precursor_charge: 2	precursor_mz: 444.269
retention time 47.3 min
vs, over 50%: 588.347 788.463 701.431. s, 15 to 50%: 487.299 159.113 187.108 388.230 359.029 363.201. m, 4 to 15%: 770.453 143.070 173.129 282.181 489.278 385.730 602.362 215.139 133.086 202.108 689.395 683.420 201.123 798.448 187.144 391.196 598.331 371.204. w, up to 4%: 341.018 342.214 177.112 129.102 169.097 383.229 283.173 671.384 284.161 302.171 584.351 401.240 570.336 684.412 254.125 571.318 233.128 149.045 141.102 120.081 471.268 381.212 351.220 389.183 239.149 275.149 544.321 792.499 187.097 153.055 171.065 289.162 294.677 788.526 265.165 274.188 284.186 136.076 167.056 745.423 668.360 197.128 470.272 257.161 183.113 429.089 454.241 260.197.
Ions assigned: 274.188: y2 +RV, 388.230: y3 +N, 487.299: y4 +V, 588.347: y5 +T, 294.677: y5^2, 701.431: y6 +L, 351.220: y6^2, 788.463: y7 +S, 187.108: b2 +VS, 401.240: b4 +LT, 770.453: b7 +VNR, 385.730: b7^2, 257.161: y2-NH3, 371.204: y3-NH3, 470.272: y4-NH3, 570.336: y5-H2O, 571.318: y5-NH3, 683.420: y6-H2O, 342.214: y6-H2O^2, 169.097: b2-H2O, 282.181: b3-H2O, 383.229: b4-H2O, 159.113: a2, 173.129: internal SL-CO, 183.113: internal SL-H2O, 187.144: internal LT-CO, 197.128: internal LT-H2O, 201.123: internal SL, 215.139: internal LT, 284.161: internal SLT-H2O, 302.171: internal SLT, 471.268: internal TVNR
Top candidate: VSLTVNRV (near certain)
PTMs: none | Calculated mass: 886.5236 Da | Matched intensity: 76% | Protein: Immunoglobulin superfamily member 6 (IGSF6, O95976) | Organism: Homo sapiens | Neutral mass: 886.523 Da

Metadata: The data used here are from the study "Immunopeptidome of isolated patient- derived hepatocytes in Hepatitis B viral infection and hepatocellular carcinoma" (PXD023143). The sample originates from Homo sapiens. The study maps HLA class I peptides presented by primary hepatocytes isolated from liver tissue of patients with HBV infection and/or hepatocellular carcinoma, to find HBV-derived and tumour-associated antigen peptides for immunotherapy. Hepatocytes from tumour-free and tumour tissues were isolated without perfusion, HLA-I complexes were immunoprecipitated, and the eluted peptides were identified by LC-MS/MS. Keep in mind that nobody digested this sample with a protease before measuring it. The instrument in this experiment was Orbitrap Fusion Lumos; ions were fragmented by HCD.